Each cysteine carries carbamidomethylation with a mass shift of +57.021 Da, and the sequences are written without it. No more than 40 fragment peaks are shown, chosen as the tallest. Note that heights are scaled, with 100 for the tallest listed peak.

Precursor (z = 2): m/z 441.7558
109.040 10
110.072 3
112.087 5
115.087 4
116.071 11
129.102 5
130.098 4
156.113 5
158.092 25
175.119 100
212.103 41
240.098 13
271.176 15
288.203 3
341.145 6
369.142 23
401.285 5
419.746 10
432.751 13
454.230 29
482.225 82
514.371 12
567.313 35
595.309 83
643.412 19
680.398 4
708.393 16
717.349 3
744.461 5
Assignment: [-17.0265]-QQLELIR (moderate) / [-17.0265]-QQELLIR (very weak)
Observed mass: 881.497 Da
Labelled peaks, taking the likeliest candidate:
  112.09 imm. R-NH3
  158.09 y1-NH3
  175.12 y1
  212.10 a2
  240.10 b2
  271.18 y2-NH3
  288.20 y2
  401.29 y3
  432.75 precursor-H2O++
  454.23 a4
  482.23 b4
  567.31 a5
  595.31 b5
  643.41 y5
  680.40 a6
  708.39 b6

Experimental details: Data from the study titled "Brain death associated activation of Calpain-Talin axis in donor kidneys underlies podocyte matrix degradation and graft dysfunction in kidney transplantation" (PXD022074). Sample origin: Homo sapiens. The study asks whether proteolytic degradation of podocyte cytoskeletal proteins in kidneys donated after brain death relates to post-transplant graft dysfunction. Pooled donor kidney biopsies from suboptimal and good outcome groups were separated by SDS-PAGE, and gel lanes were cut into slices for protein topography and migration analysis (PROTOMAP). Each pool was run in two aliquot lanes. Experimental condition: run type: fraction series; material: kidney cortex biopsy, pooled; fraction: gel slice 22. Peptides were generated by digestion with trypsin. Data were collected on Q Exactive HF.